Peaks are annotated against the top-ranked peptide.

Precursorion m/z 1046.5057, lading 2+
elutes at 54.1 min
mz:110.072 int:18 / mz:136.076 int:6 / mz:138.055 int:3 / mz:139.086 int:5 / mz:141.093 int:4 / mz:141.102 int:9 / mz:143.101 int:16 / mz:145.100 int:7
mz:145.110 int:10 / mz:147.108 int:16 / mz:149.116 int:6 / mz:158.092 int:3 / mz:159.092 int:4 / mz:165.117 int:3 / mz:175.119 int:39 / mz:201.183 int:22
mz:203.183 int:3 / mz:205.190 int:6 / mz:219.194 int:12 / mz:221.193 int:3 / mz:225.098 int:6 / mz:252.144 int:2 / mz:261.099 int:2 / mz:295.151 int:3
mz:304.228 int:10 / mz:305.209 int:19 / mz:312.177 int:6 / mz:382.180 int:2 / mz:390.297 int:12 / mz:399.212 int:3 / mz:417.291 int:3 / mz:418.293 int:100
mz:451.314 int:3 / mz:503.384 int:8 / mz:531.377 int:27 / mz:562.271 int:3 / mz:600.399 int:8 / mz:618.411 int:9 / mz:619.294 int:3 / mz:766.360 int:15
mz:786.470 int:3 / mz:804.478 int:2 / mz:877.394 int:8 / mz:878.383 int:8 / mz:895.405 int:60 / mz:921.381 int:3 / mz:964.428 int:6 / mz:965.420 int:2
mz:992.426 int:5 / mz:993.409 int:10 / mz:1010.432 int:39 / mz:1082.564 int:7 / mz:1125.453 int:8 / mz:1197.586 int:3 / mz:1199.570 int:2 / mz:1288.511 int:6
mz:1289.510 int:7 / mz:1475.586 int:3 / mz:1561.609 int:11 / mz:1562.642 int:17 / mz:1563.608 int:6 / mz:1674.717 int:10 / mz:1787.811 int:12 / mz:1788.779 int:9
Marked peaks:
ion	m/z
y(1)	175.119
y(2)	312.177
y(3)	399.212
y(4)	562.271
y(5)	619.294
y(6)	766.360
y(7)	895.405
y(8)	1010.432
y(9)	1125.453
y(10)	1288.511
y(12)	1561.609
y(13)	1674.717
b(1)	418.293
b(2)	531.377
b(3)	618.411
b(4)	804.478
b(6)	1082.564
b(7)	1197.586
y(1)-NH3	158.092
y(2)-NH3	295.151
y(3)-NH3	382.180
y(7)-H2O	877.394
y(7)-NH3	878.383
y(8)-H2O	992.426
y(8)-NH3	993.409
b(3)-H2O	600.399
b(4)-H2O	786.470
a(1)	390.297
a(2)	503.384
internal SH	225.098
H immonium	110.072
Y immonium	136.076
W immonium	159.092
intact tag	305.209
y(10) iso1	1289.510
Ranking:
* [+304.2054]-LISWYDN[+0.9840]EFGYSHR - almost certain, 99%
Precursor mass error: -1.7 ppm
Explained intensity: 70%
Protein's organism: Ctenopharyngodon idella
Residues whose order the peaks leave open: none

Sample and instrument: This sample is of Ctenopharyngodon idella origin. Grass carp were immunised with a targeted-epitope gene vaccine against Vibrio mimicus and the host proteome was compared with a control using iTRAQ labelling. The samples were the same as those used for RNA sequencing. Proteins were digested with trypsin. Acquired on Q Exactive.